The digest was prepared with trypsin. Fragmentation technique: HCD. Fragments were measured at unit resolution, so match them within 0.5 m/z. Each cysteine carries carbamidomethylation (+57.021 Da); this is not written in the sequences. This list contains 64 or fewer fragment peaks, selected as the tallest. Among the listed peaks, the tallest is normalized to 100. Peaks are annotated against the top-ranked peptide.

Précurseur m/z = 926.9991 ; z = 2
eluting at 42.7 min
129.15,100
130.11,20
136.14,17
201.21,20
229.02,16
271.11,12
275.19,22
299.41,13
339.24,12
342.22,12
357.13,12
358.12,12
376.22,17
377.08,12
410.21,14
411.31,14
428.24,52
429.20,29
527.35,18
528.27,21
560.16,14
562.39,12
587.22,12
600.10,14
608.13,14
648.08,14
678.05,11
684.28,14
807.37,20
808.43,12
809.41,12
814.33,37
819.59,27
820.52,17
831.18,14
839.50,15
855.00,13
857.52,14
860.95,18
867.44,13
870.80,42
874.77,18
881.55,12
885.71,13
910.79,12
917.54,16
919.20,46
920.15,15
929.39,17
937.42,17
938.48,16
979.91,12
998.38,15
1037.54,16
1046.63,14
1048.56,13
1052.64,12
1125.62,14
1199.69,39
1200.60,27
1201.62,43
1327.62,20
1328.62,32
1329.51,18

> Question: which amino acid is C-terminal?
Lysine (K).

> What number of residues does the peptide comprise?
Residue count: 16.

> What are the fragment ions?
ion	m/z
y(2)	275.19
y(3)	376.22
y(7)	807.37
b(2)	229.02
b(3)	357.13
b(4)	428.24
b(5)	527.35
b(8)	917.54
b(9)	1046.63
y(1)-H2O	129.15
b(3)-H2O	339.24
b(4)-H2O	410.21
b(4)-NH3	411.31
a(2)	201.21
immonium Y	136.14
y(7) iso1	808.43

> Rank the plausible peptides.
DLKAVKYVECSALTQK, 0.99

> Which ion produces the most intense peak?
The signal at m/z 129.15 is annotated y(1)-H2O: the last residue (K), charge 1+ after loss of water.